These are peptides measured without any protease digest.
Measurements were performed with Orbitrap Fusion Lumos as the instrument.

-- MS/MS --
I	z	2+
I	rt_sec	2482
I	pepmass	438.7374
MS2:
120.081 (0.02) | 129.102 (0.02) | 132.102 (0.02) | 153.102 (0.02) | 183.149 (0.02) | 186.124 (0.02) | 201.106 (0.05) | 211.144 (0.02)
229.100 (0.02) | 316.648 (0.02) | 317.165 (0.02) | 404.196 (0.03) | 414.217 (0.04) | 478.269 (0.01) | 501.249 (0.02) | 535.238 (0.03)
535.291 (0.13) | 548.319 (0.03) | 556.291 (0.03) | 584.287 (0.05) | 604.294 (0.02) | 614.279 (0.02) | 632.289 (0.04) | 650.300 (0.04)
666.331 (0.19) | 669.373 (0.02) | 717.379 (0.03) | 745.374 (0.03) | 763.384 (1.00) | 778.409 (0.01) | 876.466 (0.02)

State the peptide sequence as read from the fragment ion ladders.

The neutral mass is 875.460 Da for the 2+ precursor at m/z 438.7374.

y series, read from the C-terminus, starting from water plus a proton (19.018):
y1 132.102: +113.084 = L/I
y ion 478.269: +346.167 = a gap (residues unknown)
y ion 535.291: +57.022 = G
y ion 666.331: +131.040 = M
y ion 763.384: +97.053 = P
Last y -> MH+ (whole peptide): 113.08 = L/I

b ladder (N-terminus first), start = proton (1.007):
b2 211.144: +210.137 = a mass that would fit L/I + P
b ion 745.374: +534.230 = a gap (residues unknown)
Whole peptide (MH+, less water) minus the last b ion: 113.08 = L/I

Reading, N- to C-terminus: LPMG<346.167>L (unresolved stretches are given as masses). Read L as L or I.

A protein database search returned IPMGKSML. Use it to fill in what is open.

346.167: KSM, 346.167 by calculation
Peptide mass: 875.461 Da (calculated).

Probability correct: 99%
Ions assigned: 132.102 = y1, 478.269 = y4, 535.291 = y5, 666.331 = y6, 763.384 = y7, 211.144 = b2, 745.374 = b7, 183.149 = a2, 717.379 = a7, 876.466 = p, 186.124 = int GK, 201.106 = int PM-CO, 229.100 = int PM, 317.165 = int MGK, 404.196 = int MGKS, 414.217 = int PMGK, 501.249 = int PMGKS, 632.289 = int PMGKSM